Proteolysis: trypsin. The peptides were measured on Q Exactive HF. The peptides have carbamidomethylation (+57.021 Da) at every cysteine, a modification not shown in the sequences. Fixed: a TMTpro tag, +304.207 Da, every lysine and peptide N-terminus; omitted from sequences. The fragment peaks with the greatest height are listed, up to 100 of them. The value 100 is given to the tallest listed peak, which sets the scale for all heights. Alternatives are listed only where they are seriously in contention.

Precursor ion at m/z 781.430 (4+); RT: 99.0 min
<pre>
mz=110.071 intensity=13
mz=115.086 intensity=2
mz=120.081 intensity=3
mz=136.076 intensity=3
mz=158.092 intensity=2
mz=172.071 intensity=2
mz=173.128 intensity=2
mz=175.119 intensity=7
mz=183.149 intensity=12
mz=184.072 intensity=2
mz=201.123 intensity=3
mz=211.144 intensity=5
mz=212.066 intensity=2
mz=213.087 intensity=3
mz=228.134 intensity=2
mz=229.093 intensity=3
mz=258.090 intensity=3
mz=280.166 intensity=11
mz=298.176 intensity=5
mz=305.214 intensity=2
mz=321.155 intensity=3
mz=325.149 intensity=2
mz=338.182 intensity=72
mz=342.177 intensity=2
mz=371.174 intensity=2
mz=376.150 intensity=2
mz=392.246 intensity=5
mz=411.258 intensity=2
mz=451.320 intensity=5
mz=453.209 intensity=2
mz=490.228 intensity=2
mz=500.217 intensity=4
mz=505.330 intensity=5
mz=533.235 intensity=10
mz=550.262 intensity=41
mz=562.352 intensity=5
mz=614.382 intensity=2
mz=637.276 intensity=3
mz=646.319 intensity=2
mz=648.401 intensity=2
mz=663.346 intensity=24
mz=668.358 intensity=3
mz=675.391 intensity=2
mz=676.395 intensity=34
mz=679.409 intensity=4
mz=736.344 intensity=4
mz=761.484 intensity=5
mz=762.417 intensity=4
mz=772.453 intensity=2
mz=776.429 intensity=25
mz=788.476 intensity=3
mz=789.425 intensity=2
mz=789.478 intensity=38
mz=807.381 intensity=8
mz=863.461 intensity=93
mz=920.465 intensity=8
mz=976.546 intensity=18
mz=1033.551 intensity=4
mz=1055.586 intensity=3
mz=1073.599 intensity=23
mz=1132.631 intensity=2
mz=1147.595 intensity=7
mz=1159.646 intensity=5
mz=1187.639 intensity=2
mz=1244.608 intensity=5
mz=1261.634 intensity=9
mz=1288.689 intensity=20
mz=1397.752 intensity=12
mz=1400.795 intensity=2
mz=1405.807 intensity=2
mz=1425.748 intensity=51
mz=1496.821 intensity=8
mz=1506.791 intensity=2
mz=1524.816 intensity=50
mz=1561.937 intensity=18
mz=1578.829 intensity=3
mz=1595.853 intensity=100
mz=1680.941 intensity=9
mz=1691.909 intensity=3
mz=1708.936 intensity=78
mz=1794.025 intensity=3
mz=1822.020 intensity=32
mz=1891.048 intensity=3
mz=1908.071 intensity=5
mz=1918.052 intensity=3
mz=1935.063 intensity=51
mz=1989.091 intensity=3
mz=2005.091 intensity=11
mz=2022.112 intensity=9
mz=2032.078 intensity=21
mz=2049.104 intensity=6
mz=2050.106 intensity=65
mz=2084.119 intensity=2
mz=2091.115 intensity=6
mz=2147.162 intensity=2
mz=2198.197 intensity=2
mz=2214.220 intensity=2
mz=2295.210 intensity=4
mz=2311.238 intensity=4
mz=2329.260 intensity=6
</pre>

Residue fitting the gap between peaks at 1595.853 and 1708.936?
The peaks are 113.083 apart, matching leucine or isoleucine (L/I) with residue mass 113.084.

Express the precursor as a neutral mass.
Subtract 1.00728 from the m/z and multiply the result by 4: 3121.691 Da.

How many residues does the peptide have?
Residue count: 25.

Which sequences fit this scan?
#1 SIGNLPCLEHVALLNNPLSIIPDYR (99%)

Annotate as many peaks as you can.
110.071 imm H
136.076 imm Y
158.092 y1-NH3
172.071 int(GN)
173.128 int(LS-CO)
175.119 y1
183.149 int(LP-CO)
201.123 int(LS)
211.144 int(LP)
213.087 int(PD)
228.134 int(NL)
229.093 int(NN)
258.090 int(PC)
280.166 int(PLS-H2O)
298.176 int(PLS)
305.214 tag ion
321.155 y2-NH3
338.182 y2
342.177 int(LNN)
371.174 int(LPC)
376.150 int(PDY)
392.246 b1
411.258 int(PLSI)
453.209 y3
500.217 int(PCLE)
505.330 b2
533.235 y4-NH3
550.262 y4
562.352 b3
637.276 int(PCLEH)
646.319 y5-NH3
648.401 a4
663.346 y5
676.395 b4
736.344 int(PCLEHV)
761.484 a5
772.453 b5-NH3
776.429 y6
789.425 b12-H2O 2+
789.478 b5
863.461 y7
976.546 y8
1055.586 y9-H2O
1073.599 y9
1159.646 b8
1187.639 y10
1288.689 b9
1397.752 y12-NH3
1425.748 b10
1496.821 a11
1524.816 b11
1578.829 b12-NH3
1595.853 b12
1680.941 y15-NH3
1691.909 b13-NH3
1708.936 b13
1794.025 a14
1822.020 b14
1918.052 b15-H2O
2022.112 a16
2050.106 b16
2147.162 b17
2329.260 b19-H2O